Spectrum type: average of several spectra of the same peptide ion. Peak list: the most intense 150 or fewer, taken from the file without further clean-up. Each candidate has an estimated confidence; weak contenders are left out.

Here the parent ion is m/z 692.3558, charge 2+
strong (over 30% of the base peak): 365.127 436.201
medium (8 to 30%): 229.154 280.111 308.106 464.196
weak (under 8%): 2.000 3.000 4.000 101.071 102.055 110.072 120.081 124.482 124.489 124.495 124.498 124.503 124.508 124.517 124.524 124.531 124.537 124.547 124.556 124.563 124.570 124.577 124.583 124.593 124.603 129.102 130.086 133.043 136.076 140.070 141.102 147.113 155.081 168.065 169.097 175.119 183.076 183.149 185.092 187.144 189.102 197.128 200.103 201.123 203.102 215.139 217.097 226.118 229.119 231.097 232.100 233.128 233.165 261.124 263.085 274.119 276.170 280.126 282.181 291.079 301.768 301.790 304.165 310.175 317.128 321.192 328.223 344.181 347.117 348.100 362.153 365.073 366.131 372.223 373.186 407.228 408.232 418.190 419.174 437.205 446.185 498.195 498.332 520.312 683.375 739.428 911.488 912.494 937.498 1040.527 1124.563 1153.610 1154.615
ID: TELEDLYLPYK - 90%
PTMs: none
Formula: C65H98N12O21
Backbone bonds with an ion: 8 of 10
Labelled peaks: 147.113 y1; 310.175 y2; 407.228 y3; 520.312 y4; 683.375 y5; 911.488 y7; 1040.527 y8; 1153.610 y9; 231.097 b2; 344.181 b3; 129.102 y1-H2O; 130.086 y1-NH3; 203.102 a2; 102.055 imm. E; 136.076 imm. Y; 232.100 b2 isotope; 408.232 y3 isotope; 912.494 y7 isotope; 1154.615 y9 isotope

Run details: The biological material was derived from Escherichia coli. Fragmentation type: HCD.